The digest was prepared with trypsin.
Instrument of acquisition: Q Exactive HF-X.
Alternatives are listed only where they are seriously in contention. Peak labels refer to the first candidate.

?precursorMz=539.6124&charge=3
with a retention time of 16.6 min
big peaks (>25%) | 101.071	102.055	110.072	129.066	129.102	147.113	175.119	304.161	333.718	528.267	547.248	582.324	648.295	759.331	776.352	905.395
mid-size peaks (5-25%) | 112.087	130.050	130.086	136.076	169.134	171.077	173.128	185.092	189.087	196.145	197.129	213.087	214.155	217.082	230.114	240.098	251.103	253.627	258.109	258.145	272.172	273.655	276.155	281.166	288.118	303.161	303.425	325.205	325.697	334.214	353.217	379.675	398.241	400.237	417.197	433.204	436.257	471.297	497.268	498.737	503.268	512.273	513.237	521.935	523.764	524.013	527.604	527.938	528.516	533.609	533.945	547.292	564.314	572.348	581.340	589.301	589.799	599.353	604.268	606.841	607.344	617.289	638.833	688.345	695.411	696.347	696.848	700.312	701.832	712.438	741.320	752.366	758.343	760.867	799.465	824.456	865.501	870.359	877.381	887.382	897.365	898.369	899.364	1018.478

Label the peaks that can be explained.
mz,ion
648.295,y5
776.352,y6
905.395,y7
304.161,y2
102.055,imm(E)
547.248,y4
175.119,y1
101.071,a1
582.324,b5-NH3
759.331,y6-NH3
887.382,y7-H2O
214.155,a2
695.411,b6-NH3
758.343,y6-H2O
433.204,y3
688.345,y11++
533.945,precursor-H2O+++ isotope
471.297,b4
599.353,b5
533.609,precursor-H2O+++
824.456,b7-NH3
379.675,y6-H2O++
581.340,b5-H2O
353.217,b3-NH3
1018.478,y8
112.087,imm(R-NH3)
712.438,b6

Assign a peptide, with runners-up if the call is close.
  QIKTQIEQTNEER [0.99]

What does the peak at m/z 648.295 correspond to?
Identity of m/z 648.295: y5 - the last 5 residues (TNEER), charge 1+.

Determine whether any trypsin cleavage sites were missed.
1 left uncut: after K3.

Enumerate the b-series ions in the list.
b4, b5 and b6.

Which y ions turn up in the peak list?
y1, y2, y3, y4, y5, y6, y7, y8 and y11.